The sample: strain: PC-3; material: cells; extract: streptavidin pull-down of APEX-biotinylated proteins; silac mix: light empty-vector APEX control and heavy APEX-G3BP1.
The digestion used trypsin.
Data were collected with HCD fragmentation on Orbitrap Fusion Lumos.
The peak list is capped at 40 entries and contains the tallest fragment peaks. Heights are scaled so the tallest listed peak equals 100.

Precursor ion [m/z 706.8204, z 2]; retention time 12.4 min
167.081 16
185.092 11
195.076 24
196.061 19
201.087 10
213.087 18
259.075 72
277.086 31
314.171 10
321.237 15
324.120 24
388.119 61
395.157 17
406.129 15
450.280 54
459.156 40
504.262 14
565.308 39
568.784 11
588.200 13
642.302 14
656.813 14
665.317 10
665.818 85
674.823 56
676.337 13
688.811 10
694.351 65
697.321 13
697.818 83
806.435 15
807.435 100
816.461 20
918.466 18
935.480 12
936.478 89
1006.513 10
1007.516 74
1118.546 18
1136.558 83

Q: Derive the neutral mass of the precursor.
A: By the relation M = (m/z − 1.00728) × 2, M is 1411.626 Da.

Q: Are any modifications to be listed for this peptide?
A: Yes. Reportable: oxidation on M2, a heavy SILAC label on R10 and a heavy SILAC label on K11.

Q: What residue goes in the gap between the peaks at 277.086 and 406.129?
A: Difference 129.043, in line with glutamate (E) (residue mass 129.043).

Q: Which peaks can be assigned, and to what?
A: {"y2": 321.237, "y3": 450.280, "y4": 565.308, "y5": 694.351, "y6": 807.435, "y7": 936.478, "y8": 1007.516, "y8++": 504.262, "y9": 1136.558, "y9++": 568.784, "y10++": 642.302, "b2": 277.086, "b3": 406.129, "y5-H2O": 676.337, "y7-H2O": 918.466, "y9-H2O": 1118.546, "b2-CH4SO": 213.087, "b2-H2O": 259.075, "b3-H2O": 388.119, "b4-H2O": 459.156, "b5-H2O": 588.200, "precursor-CH4SO++": 674.823, "precursor-H2O++": 697.818, "int(EA)": 201.087, "int(AEL)": 314.171}

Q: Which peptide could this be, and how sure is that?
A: EM[+15.9949]EAELEDER[+10.0083]K[+8.0142] 99%

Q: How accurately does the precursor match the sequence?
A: Calculated m/z 706.8201 implies an error of +0.5 ppm.

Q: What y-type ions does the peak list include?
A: y2, y3, y4, y5, y6, y7, y8, y9 and y10.

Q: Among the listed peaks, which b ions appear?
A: b2 and b3.